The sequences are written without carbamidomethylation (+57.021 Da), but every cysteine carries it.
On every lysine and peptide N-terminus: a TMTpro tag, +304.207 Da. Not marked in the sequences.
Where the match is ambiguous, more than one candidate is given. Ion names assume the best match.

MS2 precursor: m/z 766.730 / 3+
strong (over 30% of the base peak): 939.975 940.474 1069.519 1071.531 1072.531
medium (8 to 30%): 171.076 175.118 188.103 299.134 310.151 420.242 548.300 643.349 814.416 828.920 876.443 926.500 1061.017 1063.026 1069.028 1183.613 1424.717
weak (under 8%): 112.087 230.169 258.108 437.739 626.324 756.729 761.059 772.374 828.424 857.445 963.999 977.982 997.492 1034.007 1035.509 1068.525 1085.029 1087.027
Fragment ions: y(1) (175.118), y(6) (643.349), y(9) (926.500), y(12) (1183.613), y(15) (1424.717), y(20)++ (939.975), b(1) (420.242), b(3) (548.300), b(6)++ (437.739), b(15)++ (828.424), b(19)++ (1034.007), y(6)-NH3 (626.324), b(6)-NH3 (857.445), b(16)-NH3++ (876.443), prec-NH3+++ (761.059), int(P[Oxidation]GS) (258.108), int(P[Oxidation]GQ) (299.134), R-NH3 immonium (112.087), y(20)++ isotope (940.474)
Leading candidate: DGAP[Oxidation]GRP[Oxidation]GAP[Oxidation]GSP[Oxidation]GLP[Oxidation]GQIGR 40% or another sequence or form 60%

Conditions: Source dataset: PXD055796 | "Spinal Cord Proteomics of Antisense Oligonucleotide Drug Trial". Sample species: Homo sapiens. Sample conditions: run type: fraction series; material: spinal cord tissue; extract: high-pH reversed-phase peptide fraction; fraction: 55. The peptides come from proteins digested with trypsin. Fragmentation was carried out by HCD, with Orbitrap Astral as the instrument.